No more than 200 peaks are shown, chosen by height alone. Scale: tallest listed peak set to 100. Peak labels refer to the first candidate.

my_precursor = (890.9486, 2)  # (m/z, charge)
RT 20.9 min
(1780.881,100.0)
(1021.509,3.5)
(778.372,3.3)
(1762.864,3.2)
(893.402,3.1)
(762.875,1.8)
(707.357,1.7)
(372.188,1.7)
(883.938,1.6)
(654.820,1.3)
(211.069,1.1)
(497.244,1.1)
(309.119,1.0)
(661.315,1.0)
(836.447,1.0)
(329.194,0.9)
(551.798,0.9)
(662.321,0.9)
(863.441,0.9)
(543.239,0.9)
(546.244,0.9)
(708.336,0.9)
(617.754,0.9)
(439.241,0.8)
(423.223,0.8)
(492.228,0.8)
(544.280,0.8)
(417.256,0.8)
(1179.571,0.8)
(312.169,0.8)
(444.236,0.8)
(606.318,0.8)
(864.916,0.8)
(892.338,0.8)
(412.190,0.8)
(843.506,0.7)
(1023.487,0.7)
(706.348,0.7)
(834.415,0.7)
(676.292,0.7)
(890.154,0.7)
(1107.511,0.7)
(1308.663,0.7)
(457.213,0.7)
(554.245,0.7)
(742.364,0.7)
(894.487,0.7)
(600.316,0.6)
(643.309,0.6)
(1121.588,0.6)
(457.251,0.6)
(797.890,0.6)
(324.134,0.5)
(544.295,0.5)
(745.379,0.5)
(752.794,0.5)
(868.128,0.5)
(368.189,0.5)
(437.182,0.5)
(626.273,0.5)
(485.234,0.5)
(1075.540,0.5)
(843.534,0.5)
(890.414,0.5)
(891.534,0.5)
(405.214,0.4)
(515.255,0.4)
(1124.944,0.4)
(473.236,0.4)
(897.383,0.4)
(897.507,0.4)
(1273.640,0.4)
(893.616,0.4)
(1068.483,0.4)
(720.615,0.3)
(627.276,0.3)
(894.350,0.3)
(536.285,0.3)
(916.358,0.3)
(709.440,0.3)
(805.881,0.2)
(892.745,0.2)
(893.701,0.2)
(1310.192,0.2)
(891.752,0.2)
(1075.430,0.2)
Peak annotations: 329.194 -> y3 +PGR | 457.251 -> y4 +Q | 544.280 -> y5 +S | 707.357 -> y6 +Y | 778.372 -> y7 +A | 893.402 -> y8 +D | 1021.509 -> y9 +K | 1308.663 -> y12 +STV | 654.820 -> y12++ | 805.881 -> y15++ +SNT | 372.188 -> b4 | 473.236 -> b5 +T | 661.315 -> b7 +ST | 312.169 -> y3-NH3 | 439.241 -> y4-H2O | 543.239 -> b6-NH3 | 643.309 -> b7-H2O | 742.364 -> b8-H2O | 1780.881 -> p
Peptide matches: {"GLSNTSTVKDAYSQPGR": "90%"}
Elemental formula: C74H121N23O28; Theoretical neutral mass: 1779.8751 Da; Precursor mass error: +4.2 ppm; Explained intensity: 73%; Backbone bonds with an ion: 11 of 16; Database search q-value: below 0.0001; Precursor neutral mass: 1779.883 Da

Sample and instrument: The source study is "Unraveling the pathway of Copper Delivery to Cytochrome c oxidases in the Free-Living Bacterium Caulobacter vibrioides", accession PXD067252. The sample derives from Caulobacter vibrioides NA1000. Sample conditions: strain: NA1000; material: whole cells. The proteins had been digested by trypsin. Measured on timsTOF Pro.